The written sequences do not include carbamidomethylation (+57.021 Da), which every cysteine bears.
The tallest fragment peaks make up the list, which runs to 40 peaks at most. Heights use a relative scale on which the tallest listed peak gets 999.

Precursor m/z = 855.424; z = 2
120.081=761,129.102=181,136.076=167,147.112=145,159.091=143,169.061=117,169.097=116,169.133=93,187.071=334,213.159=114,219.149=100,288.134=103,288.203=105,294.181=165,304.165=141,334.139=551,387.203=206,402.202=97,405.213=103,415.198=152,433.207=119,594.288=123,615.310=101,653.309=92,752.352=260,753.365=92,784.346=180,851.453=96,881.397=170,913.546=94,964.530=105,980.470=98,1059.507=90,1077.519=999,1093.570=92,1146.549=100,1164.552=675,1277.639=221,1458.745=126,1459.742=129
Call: EGFVLSPVEGTQGDFK (99%)
Modifications: none | Molecular formula: C77H116N18O26 | Theoretical neutral mass: 1708.8308 Da | Intensity explained: 73% | Bonds covered: 11 of 15 | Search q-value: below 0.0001 | Protein: Nodal modulator 1 (nomo, A0A8C4IBJ2) | Organism: Dicentrarchus labrax
Annotation:
120.081	imm(F)
129.102	y1-H2O
147.112	y1
169.061	b2-H2O
187.071	b2
213.159	VL internal
294.181	y2
304.165	GFV internal
334.139	b3
405.213	a4
415.198	b4-H2O
433.207	b4
594.288	y5
615.310	b6-H2O
752.352	y7
881.397	y8
980.470	y9
1059.507	y10-H2O
1077.519	y10
1146.549	y11-H2O
1164.552	y11
1277.639	y12

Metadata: The biological source of the sample is Dicentrarchus labrax. Conditions of this sample: material: liver; time: 85 days of feeding. Digested with trypsin. The mass spectrometer used for acquisition was Q Exactive.